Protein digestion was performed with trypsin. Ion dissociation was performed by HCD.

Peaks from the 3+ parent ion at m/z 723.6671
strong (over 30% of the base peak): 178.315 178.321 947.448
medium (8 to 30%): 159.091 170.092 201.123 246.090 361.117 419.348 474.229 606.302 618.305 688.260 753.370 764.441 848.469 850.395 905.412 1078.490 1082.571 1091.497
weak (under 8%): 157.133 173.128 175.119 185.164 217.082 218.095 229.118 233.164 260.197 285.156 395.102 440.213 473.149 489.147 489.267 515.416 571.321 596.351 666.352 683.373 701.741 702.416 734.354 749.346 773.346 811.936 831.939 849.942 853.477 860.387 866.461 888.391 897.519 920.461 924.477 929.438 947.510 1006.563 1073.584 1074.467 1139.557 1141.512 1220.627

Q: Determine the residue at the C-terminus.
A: The residue is lysine (K).

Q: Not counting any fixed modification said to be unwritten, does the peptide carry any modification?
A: None.

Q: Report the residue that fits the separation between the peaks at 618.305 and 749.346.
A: Peak-to-peak difference 131.041; matches methionine (M), residue mass 131.040.

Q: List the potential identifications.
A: NMDIFLGNWMPTMENDIK, confident

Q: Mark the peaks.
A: 260.197: y2, 489.267: y4, 618.305: y5, 749.346: y6, 850.395: y7, 947.448: y8, 474.229: y8^2, 1078.490: y9, 246.090: b2, 361.117: b3, 734.354: b6, 905.412: b8, 1091.497: b9, 929.438: y8-H2O, 888.391: b8-NH3, 1074.467: b9-NH3, 218.095: a2, 285.156: internal LGN, 688.260: internal PTMEND, 159.091: immonium W

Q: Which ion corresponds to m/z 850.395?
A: The identity of the m/z 850.395 peak is y7: the last 7 residues (TMENDIK), charge 1+.

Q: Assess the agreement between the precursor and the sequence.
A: +2.5 ppm, based on a calculated m/z of 723.6653.

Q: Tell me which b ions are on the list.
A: b2, b3, b6, b8 and b9.

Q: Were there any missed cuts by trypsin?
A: No missed sites.